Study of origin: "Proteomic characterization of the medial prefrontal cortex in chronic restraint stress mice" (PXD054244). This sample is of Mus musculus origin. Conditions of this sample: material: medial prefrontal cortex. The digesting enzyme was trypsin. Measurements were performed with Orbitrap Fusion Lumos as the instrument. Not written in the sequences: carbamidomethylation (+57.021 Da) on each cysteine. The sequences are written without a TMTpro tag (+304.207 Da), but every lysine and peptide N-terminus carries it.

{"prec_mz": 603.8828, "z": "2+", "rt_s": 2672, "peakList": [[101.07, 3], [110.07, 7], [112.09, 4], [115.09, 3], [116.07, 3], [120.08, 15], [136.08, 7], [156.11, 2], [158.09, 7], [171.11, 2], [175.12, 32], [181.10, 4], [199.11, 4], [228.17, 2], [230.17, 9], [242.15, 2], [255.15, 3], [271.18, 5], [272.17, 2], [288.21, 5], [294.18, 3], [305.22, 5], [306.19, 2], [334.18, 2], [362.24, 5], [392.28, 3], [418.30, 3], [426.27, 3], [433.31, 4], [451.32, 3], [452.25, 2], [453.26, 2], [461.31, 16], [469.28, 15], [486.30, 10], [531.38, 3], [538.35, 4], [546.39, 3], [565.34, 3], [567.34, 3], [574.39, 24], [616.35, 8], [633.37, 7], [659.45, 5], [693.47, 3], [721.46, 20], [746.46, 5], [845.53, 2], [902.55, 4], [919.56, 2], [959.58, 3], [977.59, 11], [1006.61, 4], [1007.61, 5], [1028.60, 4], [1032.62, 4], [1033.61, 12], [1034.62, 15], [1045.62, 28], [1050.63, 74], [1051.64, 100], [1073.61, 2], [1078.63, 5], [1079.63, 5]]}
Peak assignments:
ion	m/z
y1	175.12
b3	574.39
b4	721.46
b2	461.31
y4-NH3	469.28
imm(F)	120.08
y4	486.30
y5-NH3	616.35
y5	633.37
y1-NH3	158.09
b1	362.24
y2-NH3	271.18
y6	746.46
y2	288.21
imm(R-NH3)	112.09
a2	433.31
a4	693.47
a3	546.39
b6	919.56
y7	845.53
Possible sequences: {"GVIFPTLR": "99%"}
Calculated mass: 1205.7457 Da | Error: +4.4 ppm | Share of listed intensity explained: 34% | Backbone bonds with an ion: 6 of 7 | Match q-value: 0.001 | Species: Mus musculus | Neutral mass: 1205.751 Da | Stretches of unproven order: P5-T6